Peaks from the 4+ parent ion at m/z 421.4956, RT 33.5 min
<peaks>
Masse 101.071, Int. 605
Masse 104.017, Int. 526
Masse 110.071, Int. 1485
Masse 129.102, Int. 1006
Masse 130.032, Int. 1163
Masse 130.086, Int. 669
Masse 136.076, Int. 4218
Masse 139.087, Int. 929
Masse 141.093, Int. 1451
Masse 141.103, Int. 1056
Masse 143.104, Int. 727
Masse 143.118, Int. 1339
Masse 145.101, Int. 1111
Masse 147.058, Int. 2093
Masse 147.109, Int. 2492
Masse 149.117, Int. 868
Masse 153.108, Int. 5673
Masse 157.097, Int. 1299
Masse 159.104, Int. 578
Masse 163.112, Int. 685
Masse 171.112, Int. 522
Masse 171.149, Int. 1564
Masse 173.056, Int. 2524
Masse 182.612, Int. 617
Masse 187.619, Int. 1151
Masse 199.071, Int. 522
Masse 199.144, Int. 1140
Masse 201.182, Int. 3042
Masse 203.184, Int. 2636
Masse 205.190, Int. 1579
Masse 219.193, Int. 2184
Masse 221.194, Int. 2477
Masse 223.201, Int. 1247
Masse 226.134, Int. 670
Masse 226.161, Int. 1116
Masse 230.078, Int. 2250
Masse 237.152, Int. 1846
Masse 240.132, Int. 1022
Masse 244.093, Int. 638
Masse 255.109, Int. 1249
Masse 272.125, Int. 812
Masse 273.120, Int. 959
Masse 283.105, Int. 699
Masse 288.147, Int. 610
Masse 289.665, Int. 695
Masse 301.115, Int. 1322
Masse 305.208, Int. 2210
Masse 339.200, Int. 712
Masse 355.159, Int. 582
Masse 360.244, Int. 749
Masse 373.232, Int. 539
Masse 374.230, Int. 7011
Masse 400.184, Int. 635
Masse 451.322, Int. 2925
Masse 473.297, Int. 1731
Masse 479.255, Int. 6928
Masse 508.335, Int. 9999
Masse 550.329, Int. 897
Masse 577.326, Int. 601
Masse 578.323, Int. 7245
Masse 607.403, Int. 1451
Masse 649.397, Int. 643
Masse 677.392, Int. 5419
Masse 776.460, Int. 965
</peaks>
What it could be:
1. (+304.21)-C(+71.04)VVVGDGAVGK(+304.21), fairly high, 90%
Chemical formula: C59[13C]14H127N19[15N]2O21S
Calculated mass: 1681.9647 Da
Precursor mass error: -6.7 ppm
Order not fixed by the main ion series: G5-A8
Annotated peaks:
226.161	y1++
508.335	y2
607.403	y3
479.255	b1
578.323	b2
677.392	b3
776.460	b4
550.329	a2
649.397	a3
244.093	int(DGA)
305.208	whole tag

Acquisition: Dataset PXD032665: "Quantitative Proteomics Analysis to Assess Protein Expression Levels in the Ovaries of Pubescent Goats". The analysed material came from Capra hircus. Experimental condition: strain: Anhui white goat; material: ovary; itraq mix: prepubertal and pubertal ovaries. The digestion used trypsin. Mass spectrometer: Q Exactive HF.